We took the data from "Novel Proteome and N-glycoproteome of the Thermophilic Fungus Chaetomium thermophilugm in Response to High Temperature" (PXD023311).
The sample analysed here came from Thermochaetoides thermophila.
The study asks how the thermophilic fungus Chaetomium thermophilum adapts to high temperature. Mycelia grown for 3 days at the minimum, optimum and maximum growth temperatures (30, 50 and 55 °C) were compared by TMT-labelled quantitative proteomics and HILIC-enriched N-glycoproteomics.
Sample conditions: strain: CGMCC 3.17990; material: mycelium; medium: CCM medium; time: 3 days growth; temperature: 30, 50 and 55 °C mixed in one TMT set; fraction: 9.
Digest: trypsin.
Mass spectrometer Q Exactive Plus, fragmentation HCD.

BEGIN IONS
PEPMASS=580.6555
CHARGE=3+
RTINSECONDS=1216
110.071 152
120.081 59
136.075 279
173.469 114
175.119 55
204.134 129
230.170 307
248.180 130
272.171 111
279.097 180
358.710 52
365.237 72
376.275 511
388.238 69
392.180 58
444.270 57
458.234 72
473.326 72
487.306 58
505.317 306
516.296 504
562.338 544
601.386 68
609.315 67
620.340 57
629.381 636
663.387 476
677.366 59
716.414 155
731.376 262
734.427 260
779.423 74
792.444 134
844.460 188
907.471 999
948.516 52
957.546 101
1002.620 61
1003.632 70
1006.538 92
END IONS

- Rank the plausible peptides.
  [TMT6plex]-SAQIYDVATGEK[TMT6plex]
Match probability: 0.99
Lower-ranked matches: nothing close

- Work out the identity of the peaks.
  907.471 (b6); 629.381 (b4); 562.338 (y3); 376.275 (y1); 516.296 (b3); 663.387 (y4); 230.170 (cleaved tag); 505.317 (y2); 136.075 (imm. Y); 734.427 (y5); 279.097 (int(YD)); 716.414 (y5-H2O); 792.444 (b5); 1006.538 (b7); 388.238 (b2); 601.386 (a4); 392.180 (int(IYD)); 487.306 (y2-H2O); 948.516 (y7); 358.710 (y5-H2O^2+)

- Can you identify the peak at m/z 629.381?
  m/z 629.381 corresponds to b4, i.e. the first 4 residues (SAQI), charge 1+.

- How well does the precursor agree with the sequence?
  The expected m/z is 580.6575, making the error -3.5 ppm.